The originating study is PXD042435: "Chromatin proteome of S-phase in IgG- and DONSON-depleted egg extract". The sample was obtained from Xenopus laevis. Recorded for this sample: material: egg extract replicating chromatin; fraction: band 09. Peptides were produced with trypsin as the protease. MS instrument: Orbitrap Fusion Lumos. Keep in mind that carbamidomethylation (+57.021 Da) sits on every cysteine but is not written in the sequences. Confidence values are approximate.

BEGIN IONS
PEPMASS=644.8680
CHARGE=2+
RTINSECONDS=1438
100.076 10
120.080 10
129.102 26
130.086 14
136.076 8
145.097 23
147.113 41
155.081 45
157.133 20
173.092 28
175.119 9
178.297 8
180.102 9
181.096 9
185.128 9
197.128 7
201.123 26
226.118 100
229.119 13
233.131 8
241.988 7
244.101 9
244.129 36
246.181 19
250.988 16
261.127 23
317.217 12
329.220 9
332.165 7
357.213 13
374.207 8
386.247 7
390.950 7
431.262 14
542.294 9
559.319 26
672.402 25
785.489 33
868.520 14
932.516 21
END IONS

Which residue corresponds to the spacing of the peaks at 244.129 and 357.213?
Gap: 113.084 | Match: leucine or isoleucine (L/I) | Residue mass: 113.084

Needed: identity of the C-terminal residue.
K, that is, lysine.

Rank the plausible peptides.
ATALM[Oxidation]LLQNAVK
Certainty: 0.99
Other possibilities: nothing close

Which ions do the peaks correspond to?
147.113 is y1; 246.181 is y2; 317.217 is y3; 431.262 is y4; 559.319 is y5; 672.402 is y6; 785.489 is y7; 932.516 is y8; 173.092 is b2; 244.129 is b3; 357.213 is b4; 129.102 is y1-H2O; 130.086 is y1-NH3; 542.294 is y5-NH3; 868.520 is y8-CH4SO; 155.081 is b2-H2O; 226.118 is b3-H2O; 145.097 is a2; 329.220 is a4; 157.133 is internal AL-CO; 185.128 is internal AL; 233.131 is internal LM[Oxidation]-CO; 261.127 is internal LM[Oxidation]; 332.165 is internal ALM[Oxidation]; 374.207 is internal LM[Oxidation]L

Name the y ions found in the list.
y1, y2, y3, y4, y5, y6, y7 and y8.